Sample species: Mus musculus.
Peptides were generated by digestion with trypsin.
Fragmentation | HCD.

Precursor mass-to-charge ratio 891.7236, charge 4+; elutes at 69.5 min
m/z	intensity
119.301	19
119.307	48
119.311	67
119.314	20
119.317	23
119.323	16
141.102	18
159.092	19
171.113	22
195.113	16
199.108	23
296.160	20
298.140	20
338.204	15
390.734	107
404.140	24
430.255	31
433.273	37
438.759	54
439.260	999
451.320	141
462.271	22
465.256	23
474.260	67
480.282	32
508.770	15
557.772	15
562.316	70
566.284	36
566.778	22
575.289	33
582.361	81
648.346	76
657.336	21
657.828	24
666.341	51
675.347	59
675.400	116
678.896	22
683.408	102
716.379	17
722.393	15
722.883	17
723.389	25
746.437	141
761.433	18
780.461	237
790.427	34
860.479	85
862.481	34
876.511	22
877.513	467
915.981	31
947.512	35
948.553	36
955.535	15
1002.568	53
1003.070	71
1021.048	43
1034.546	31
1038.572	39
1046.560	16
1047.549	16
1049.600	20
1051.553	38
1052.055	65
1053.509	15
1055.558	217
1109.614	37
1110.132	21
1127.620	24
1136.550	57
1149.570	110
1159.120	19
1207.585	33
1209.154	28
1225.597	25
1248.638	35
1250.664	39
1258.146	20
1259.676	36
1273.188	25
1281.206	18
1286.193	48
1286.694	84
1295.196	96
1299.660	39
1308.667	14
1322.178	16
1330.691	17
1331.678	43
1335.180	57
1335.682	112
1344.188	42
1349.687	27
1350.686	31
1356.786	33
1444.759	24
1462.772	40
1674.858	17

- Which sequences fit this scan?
  (tmtpro)-QELANSSDVTLPDRPLS(ph)PPLTAPPTMK(tmtpro)
How sure: firm
Not ruled out: n/a

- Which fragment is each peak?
  439.260	y5(2+)
877.513	y5
780.461	y4
1055.558	b17-H3PO4(2+)
451.320	y1
746.437	b4
675.400	b3
1335.682	b22-NH3(2+)
1149.570	b8
390.734	y4(2+)
683.408	y3
1295.196	b22-H3PO4(2+)
860.479	b5
582.361	y2
1003.070	y16-H3PO4(2+) iso1
562.316	b2
1052.055	y16(2+) iso1
1335.180	b22-H2O(2+)
1002.568	y16-H3PO4(2+)
1021.048	b16(2+)
1331.678	b10-H2O
1344.188	b22(2+)
1462.772	b11
1299.660	b21-H2O(2+)
1051.553	y16(2+)
433.273	b1
948.553	y6
1259.676	b21-H3PO4(2+)
947.512	b6
1248.638	b9
1356.786	y10
480.282	int PPLTA
1034.546	b7
430.255	y5-H2O(2+)
1350.686	b10 iso1
915.981	b14(2+)
1209.154	b20-H3PO4(2+)
1349.687	b10
1444.759	b11-H2O
404.140	int NSSD
199.108	int PT
171.113	int PT-CO
678.896	y10(2+)
1049.600	y7
1258.146	b20(2+)
296.160	int PPT
1674.858	b13
195.113	int PP
1308.667	b21(2+)

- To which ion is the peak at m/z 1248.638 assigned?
  m/z 1248.638 is labelled b9, which refers to the first 9 residues (QELANSSDV), charge 1+.

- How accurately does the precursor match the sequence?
  The deviation from the calculated m/z of 891.7224 is +1.4 ppm.